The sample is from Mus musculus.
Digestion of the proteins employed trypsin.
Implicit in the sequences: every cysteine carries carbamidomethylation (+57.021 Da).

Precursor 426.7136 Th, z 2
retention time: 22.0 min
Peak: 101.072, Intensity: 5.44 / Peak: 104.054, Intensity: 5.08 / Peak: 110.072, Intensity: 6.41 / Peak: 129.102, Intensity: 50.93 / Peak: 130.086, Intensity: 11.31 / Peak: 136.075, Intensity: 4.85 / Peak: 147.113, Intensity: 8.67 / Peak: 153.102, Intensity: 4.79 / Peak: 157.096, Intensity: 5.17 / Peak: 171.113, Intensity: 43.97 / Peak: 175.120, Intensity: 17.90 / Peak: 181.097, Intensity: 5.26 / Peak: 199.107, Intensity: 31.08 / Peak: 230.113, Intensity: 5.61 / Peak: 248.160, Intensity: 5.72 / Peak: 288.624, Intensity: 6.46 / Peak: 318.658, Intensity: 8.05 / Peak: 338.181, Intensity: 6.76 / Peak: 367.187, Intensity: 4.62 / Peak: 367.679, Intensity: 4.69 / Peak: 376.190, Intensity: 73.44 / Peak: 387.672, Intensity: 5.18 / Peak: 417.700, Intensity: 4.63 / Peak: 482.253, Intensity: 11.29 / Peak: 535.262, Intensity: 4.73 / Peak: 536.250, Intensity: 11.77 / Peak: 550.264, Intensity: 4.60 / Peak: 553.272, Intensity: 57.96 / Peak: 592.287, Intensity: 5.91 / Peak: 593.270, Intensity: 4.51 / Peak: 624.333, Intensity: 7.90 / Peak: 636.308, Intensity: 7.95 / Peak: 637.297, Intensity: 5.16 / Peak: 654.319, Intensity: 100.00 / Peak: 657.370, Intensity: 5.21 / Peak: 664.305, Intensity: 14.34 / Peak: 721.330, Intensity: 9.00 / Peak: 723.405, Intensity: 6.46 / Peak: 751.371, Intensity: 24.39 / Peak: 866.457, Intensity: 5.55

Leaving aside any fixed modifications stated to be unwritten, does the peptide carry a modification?
No modifications to list.

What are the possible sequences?
#1 TPTQSYR, probability 99%

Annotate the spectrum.
- imm Q, 101.072
- imm Y, 136.075
- a2, 171.113
- y1, 175.120
- b2-H2O, 181.097
- b2, 199.107
- int. TQ, 230.113
- y5-H2O++, 318.658
- y2, 338.181
- y6-H2O++, 367.187
- y6-NH3++, 367.679
- y6++, 376.190
- y4-H2O, 535.262
- y4-NH3, 536.250
- y4, 553.272
- y5-H2O, 636.308
- y5-NH3, 637.297
- y5, 654.319
- y6, 751.371